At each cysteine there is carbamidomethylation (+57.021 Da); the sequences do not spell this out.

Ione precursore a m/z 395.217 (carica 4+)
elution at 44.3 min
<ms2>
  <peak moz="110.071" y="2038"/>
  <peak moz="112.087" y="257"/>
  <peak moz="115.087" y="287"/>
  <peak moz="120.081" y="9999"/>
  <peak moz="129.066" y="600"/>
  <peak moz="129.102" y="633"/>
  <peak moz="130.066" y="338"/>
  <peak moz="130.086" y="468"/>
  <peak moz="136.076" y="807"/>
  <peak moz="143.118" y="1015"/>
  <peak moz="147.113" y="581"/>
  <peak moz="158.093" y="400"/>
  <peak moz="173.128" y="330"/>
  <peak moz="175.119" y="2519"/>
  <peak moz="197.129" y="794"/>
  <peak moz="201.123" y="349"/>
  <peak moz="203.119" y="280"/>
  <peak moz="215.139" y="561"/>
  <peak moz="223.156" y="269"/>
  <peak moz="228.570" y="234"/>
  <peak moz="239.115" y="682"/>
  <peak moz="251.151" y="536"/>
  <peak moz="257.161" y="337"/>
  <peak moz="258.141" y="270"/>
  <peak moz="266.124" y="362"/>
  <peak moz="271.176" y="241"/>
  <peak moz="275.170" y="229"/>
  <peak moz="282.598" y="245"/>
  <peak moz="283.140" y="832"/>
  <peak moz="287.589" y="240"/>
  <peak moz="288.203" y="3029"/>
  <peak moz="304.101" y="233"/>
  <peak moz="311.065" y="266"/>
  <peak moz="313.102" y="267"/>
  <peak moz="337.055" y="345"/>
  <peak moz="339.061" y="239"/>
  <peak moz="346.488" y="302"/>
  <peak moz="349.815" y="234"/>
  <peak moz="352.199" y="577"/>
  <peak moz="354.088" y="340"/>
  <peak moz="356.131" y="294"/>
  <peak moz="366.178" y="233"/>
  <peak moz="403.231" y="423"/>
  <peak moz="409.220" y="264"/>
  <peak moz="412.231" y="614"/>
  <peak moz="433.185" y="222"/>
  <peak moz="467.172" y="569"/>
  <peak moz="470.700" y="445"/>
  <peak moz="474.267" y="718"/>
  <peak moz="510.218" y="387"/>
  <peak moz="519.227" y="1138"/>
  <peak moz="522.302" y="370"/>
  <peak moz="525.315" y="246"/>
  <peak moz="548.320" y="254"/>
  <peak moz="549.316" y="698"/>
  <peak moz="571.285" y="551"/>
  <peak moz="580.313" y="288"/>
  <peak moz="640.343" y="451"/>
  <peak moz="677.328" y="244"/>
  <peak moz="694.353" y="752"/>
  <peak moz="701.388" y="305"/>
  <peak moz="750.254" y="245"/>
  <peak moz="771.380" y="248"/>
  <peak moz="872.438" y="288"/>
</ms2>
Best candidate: AGLTHLITMDLHQK, probability 65% / AGLTHIITMDLHQK, probability 25%
Interpreted peaks for the first candidate: {"110.071": "Imm-H", "129.102": "y1-H2O", "412.231": "y3", "129.066": "b2", "147.113": "y1", "130.086": "y1-NH3", "640.343": "y5", "257.161": "y2-H2O", "872.438": "y7", "258.141": "y2-NH3", "771.380": "y6", "525.315": "y4", "275.170": "y2"}

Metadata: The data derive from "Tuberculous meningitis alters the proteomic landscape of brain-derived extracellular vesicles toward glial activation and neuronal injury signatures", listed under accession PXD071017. The sample originates from Oryctolagus cuniculus. Sample details: material: brain-derived extracellular vesicles. For digestion, trypsin was used. Instrument for these spectra: Orbitrap Exploris 240.